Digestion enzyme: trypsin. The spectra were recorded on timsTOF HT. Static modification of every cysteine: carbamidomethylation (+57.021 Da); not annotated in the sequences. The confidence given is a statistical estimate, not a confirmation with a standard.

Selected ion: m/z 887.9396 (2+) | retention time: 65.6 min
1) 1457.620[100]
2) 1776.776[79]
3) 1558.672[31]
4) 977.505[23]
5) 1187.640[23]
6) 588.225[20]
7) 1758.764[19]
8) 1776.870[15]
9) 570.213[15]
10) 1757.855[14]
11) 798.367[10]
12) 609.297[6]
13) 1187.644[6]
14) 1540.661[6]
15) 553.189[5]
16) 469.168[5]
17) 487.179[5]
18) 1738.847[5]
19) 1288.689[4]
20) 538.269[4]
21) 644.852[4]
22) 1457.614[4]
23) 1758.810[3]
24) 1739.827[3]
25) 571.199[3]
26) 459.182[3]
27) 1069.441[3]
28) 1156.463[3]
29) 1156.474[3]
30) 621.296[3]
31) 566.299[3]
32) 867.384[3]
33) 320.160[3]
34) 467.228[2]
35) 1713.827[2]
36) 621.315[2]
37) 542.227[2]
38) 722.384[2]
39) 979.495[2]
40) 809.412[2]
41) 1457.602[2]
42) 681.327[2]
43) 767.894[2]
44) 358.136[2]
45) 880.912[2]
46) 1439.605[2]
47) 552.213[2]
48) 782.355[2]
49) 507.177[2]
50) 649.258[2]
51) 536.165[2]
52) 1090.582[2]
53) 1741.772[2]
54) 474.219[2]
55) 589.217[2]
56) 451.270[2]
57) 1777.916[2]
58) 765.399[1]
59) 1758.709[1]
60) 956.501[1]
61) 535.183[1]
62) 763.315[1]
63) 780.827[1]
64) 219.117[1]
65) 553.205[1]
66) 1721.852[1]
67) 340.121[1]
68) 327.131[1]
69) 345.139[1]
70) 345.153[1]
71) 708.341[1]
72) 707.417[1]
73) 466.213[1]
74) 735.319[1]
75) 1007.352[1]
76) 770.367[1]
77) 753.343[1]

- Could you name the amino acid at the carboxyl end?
  Residue: arginine (R).

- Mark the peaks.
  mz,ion
467.23,y(3) +YER
538.27,y(4) +A
609.30,y(5) +A
722.38,y(6) +L
809.41,y(7) +S
977.51,y(9) +PA
1090.58,y(10) +L
1187.64,y(11) +P
1288.69,y(12) +T
644.85,y(12)^2
358.14,b(3) +ENN
487.18,b(4) +E
588.23,b(5) +T
798.37,b(7) +PL
340.12,b(3)-H2O
469.17,b(4)-H2O
570.21,b(5)-H2O
571.20,b(5)-NH3
459.18,a(4)
770.37,a(7)
327.13,internal NET-H2O
345.14,internal NET

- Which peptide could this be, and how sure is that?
  1. ENNETPLPASLAAYER | 0.99
Likely co-fragmented peptide: FATPGFSSDDADDLYR (2+, m/z 888.89): b(3) 320.16, y(7) 867.38, y(9) 1069.44, y(10) 1156.47, b(14) 1439.61, y(13) 1457.62, y(14) 1558.67